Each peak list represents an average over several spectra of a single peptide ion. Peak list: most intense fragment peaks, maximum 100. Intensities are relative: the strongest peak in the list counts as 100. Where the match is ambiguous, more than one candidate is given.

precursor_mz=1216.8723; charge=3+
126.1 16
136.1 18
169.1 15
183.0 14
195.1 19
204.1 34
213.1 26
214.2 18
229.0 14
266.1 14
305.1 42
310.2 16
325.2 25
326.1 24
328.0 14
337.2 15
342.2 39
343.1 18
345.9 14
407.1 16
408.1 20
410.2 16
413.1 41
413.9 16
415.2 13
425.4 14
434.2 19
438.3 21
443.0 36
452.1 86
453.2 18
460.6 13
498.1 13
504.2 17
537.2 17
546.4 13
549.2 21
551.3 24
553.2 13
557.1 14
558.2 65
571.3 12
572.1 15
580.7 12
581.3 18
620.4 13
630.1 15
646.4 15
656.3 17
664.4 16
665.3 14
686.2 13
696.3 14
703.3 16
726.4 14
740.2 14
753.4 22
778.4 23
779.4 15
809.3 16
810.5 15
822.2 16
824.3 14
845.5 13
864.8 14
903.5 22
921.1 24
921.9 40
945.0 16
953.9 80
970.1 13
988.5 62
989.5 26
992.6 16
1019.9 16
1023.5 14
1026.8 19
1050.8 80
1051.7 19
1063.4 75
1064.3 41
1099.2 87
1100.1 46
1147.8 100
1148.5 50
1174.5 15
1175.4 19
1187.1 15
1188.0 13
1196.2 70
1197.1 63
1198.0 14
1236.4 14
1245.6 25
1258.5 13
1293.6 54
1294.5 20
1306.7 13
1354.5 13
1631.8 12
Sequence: AAAPDDDDYEPPPPPPPAADEDDDGEPIN[Deamidated]LVFTGK (0.99)
Elemental formula: C160H230N36O62
Intensity explained: 41%
Stretches of unproven order: A1-D7, D8-E10, A18-D22, G25-E26, P27-I28, G34-K35
Matched peaks: y2+ (204.1), y3+ (305.1), y4+ (452.1), y5+ (551.3), y6+ (664.4), y7+ (779.4), y9+ (989.5), y11+ (1175.4), y13++ (703.3), y18++ (953.9), y20++ (1050.8), y21++ (1099.2), y22++ (1147.8), y23++ (1196.2), y24++ (1245.6), y25++ (1293.6), b7+ (656.3), b10+ (1063.4), b13+ (1354.5), y4-H2O+ (434.2), y6-H2O+ (646.4), y18-H2O++ (945.0), b5-H2O+ (408.1), imm. Y (136.1), y4+ M+1 (453.2), b10+ M+1 (1064.3)

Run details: This one is from Zea mays. The fragments were produced by HCD. The fragment scans are low resolution (about ±0.5 m/z).